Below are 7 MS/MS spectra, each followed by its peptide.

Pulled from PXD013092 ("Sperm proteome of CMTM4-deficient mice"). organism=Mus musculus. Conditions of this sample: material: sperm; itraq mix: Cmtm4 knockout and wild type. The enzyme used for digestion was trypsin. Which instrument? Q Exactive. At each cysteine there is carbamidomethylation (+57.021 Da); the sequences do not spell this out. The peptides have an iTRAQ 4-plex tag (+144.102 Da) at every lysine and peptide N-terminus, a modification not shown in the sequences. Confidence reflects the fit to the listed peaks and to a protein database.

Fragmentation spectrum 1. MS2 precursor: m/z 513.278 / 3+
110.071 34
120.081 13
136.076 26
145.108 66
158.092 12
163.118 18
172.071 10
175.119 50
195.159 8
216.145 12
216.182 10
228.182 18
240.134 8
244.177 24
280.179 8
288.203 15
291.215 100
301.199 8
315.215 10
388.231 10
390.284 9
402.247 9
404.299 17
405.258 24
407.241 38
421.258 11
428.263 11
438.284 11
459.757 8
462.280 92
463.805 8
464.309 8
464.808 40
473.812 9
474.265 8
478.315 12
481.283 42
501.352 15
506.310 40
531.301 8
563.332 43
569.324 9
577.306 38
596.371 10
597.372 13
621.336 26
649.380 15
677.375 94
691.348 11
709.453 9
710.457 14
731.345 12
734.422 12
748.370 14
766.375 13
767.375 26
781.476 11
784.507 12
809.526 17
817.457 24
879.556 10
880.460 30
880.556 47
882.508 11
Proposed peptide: VYVGNLGNN[+0.9840]GNK
Probability: 99%
Modifications: deamidation on N9
Monoisotopic mass: 1536.8140 Da
Backbone bonds with an ion: 11 of 11
Species: Mus musculus
Neutral mass: 1536.812 Da
Assigned peaks: y1 (291.215), y2 (405.258), y3 (462.280), y4 (577.306), y5 (691.348), y6 (748.370), b1 (244.177), b2 (407.241), b3 (506.310), b4 (563.332), b5 (677.375), y2-NH3 (388.231), y6-NH3 (731.345), a1 (216.182), a3 (478.315), a5 (649.380), int(GN) (172.071), imm Y (136.076), cleaved tag (145.108)

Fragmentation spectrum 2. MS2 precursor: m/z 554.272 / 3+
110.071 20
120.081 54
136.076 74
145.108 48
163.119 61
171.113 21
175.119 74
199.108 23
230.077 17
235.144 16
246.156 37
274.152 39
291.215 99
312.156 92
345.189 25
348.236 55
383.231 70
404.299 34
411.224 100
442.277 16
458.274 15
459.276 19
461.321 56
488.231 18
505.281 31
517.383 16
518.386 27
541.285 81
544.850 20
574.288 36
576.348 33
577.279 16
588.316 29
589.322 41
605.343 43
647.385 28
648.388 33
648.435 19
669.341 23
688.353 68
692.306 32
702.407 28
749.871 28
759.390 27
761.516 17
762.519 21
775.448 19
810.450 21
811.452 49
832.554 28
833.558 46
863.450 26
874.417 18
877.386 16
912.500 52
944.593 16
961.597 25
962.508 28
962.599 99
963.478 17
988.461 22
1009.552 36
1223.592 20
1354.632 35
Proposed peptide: EMTADQGLYM[+15.9949]LAR picked at isotope +2
Probability: 85%
Modifications: oxidation on M10
Monoisotopic mass: 1657.7926 Da
Backbone bonds with an ion: 7 of 12
Species: Mus musculus
Neutral mass: 1659.794 Da (M+2 peak)
Assigned peaks: y1 (175.119), y2 (246.156), y5 (669.341), b1 (274.152), b4 (577.279), b5 (692.306), b7 (877.386), y4-CH4SO (442.277), y5-CH4SO (605.343), y7-CH4SO (775.448), b3-H2O (488.231), imm Y (136.076), cleaved tag (145.108)

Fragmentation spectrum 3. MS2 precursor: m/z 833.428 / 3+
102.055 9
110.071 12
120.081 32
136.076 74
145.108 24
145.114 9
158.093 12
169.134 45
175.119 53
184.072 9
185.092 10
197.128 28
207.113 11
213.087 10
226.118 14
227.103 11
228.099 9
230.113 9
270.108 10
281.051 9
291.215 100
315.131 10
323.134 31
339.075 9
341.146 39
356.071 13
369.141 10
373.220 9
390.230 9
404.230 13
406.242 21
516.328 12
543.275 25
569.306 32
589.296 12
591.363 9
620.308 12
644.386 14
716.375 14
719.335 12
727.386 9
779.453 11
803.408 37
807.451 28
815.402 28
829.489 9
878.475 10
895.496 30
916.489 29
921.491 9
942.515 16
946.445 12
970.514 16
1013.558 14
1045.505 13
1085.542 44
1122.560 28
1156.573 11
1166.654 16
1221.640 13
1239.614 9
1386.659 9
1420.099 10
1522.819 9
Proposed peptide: RLETYYN[+0.9840]ATEPVISFYDK
Probability: 99%
Modifications: deamidation on N7
Monoisotopic mass: 2497.2620 Da
Backbone bonds with an ion: 12 of 17
Species: Mus musculus
Neutral mass: 2497.262 Da
Assigned peaks: y1 (291.215), y2 (406.242), y3 (569.306), y4 (716.375), y5 (803.408), y6 (916.489), b4 (644.386), b5 (807.451), b5²⁺ (404.230), b6 (970.514), b7 (1085.542), b7²⁺ (543.275), b8 (1156.573), b10 (1386.659), b9-H2O (1239.614), b9-H2O²⁺ (620.308), a5 (779.453), a6 (942.515), int(PV-CO) (169.134), int(PV) (197.128), int(EP) (227.103), imm E (102.055), imm F (120.081), imm Y (136.076), cleaved tag (145.108)

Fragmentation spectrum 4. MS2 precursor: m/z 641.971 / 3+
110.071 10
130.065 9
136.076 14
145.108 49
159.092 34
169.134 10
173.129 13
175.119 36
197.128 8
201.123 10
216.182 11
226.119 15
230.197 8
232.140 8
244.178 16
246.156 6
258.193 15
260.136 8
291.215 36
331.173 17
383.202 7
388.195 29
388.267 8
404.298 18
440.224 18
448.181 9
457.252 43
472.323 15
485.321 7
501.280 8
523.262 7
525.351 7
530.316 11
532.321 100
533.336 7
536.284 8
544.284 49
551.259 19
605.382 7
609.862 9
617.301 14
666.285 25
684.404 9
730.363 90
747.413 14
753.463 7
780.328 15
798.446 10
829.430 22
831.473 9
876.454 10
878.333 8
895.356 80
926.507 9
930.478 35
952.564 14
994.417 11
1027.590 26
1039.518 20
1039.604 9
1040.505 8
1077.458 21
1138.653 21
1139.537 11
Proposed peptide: N[+0.9840]QYDNDVTVWSPQGR
Probability: 99%
Modifications: deamidation on N1
Monoisotopic mass: 1922.8881 Da
Backbone bonds with an ion: 13 of 14
Species: Mus musculus
Neutral mass: 1922.891 Da
Assigned peaks: y1 (175.119), y2 (232.140), y4 (457.252), y5 (544.284), y6 (730.363), y7 (829.430), y8 (930.478), b1 (260.136), b2 (388.195), b3 (551.259), b4 (666.285), b5 (780.328), b6 (895.356), b7 (994.417), y4-NH3 (440.224), b6-NH3 (878.333), b8-H2O (1077.458), a3 (523.262), int(VT-CO) (173.129), int(VT) (201.123), int(PQ) (226.119), imm Y (136.076), imm W (159.092), cleaved tag (145.108)

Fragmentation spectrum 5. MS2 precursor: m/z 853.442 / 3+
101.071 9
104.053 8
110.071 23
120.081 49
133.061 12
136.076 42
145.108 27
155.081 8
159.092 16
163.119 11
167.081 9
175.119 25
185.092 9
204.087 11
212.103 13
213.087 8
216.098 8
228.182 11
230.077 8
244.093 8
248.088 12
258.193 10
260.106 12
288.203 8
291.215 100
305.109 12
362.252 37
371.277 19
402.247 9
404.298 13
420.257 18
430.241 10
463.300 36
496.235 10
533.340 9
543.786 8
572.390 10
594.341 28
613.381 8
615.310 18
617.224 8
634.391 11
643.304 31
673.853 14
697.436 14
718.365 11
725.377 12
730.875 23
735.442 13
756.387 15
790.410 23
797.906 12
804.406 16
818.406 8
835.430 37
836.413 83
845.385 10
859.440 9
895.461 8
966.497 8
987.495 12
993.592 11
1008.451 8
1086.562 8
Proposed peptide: LIPEM[+15.9949]DQVFTEVEMTTLEK picked at isotope +1
Probability: 90%
Also possible: LIP[+15.9949]EMDQVFTEVEMTTLEK picked at isotope +1 (prob. 5%)
Positional isomers that this scan does not fully resolve.
Modifications: oxidation on M5
Monoisotopic mass: 2556.2947 Da
Backbone bonds with an ion: 10 of 18
Species: Mus musculus
Neutral mass: 2557.304 Da (M+1 peak)
Assigned peaks under the best match: y1 (291.215), y2 (420.257), y3 (533.340), y4 (634.391), y5 (735.442), b1 (258.193), b2 (371.277), b6 (859.440), b7 (987.495), b8 (1086.562), y2-H2O (402.247), int(PEM[+15.9949]DQ) (617.224), imm Q (101.071), imm M (104.053), imm F (120.081), cleaved tag (145.108)

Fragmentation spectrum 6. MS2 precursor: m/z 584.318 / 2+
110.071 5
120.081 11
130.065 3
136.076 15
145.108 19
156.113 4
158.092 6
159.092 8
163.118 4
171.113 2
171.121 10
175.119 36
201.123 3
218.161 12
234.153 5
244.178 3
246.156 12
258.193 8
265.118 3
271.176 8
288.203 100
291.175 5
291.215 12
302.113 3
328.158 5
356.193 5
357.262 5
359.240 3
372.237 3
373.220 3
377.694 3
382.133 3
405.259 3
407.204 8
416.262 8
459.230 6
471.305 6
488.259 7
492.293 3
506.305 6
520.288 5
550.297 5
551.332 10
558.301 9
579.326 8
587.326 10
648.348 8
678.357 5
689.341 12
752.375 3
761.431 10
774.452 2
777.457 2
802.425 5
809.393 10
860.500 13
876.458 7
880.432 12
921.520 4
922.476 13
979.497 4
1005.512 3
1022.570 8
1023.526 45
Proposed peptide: TLGYWDIR
Probability: 99%
Modifications: only the fixed ones
Monoisotopic mass: 1166.6206 Da
Backbone bonds with an ion: 6 of 7
Neutral mass: 1166.621 Da
Assigned peaks: y1 (175.119), y2 (288.203), y5 (752.375), y6 (809.393), y7 (922.476), b1 (246.156), b2 (359.240), b3 (416.262), b4 (579.326), b6 (880.432), y1-NH3 (158.092), y2-NH3 (271.176), a1 (218.161), a4 (551.332), int(LG) (171.113), int(WD) (302.113), imm Y (136.076), imm W (159.092), cleaved tag (145.108)

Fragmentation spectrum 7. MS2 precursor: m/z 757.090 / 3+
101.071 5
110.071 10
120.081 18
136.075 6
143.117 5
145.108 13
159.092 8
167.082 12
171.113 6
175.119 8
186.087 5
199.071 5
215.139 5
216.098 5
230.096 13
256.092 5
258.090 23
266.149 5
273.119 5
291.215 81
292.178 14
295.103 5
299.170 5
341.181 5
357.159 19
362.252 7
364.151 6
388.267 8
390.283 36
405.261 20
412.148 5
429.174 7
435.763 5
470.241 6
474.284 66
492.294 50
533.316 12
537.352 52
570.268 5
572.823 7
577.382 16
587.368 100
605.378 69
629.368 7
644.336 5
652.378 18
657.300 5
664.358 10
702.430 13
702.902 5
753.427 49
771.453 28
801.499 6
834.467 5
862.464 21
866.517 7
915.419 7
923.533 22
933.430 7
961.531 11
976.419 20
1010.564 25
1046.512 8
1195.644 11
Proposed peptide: FLSIPCVLGQSGITDFVK
Probability: 99%
Modifications: only the fixed ones
Monoisotopic mass: 2268.2432 Da
Backbone bonds with an ion: 16 of 17
Species: Mus musculus
Neutral mass: 2268.248 Da
Assigned peaks: y1 (291.215), y2 (390.283), y3 (537.352), y4 (652.378), y5 (753.427), y6 (866.517), y7 (923.533), y8 (1010.564), y10 (1195.644), b1 (292.178), b2 (405.261), b3 (492.294), b4 (605.378), b5 (702.430), b6 (862.464), b7 (961.531), b3-H2O (474.284), b4-H2O (587.368), a4 (577.382), a6 (834.467), int(LG-CO) (143.117), int(LG) (171.113), int(GQ) (186.087), int(IT) (215.139), int(QS) (216.098), int(PC-CO) (230.096), int(PC) (258.090), int(GQS) (273.119), int(LGQ) (299.170), int(PCV) (357.159), int(TDF) (364.151), int(IPCV) (470.241), imm Q (101.071), imm F (120.081), cleaved tag (145.108)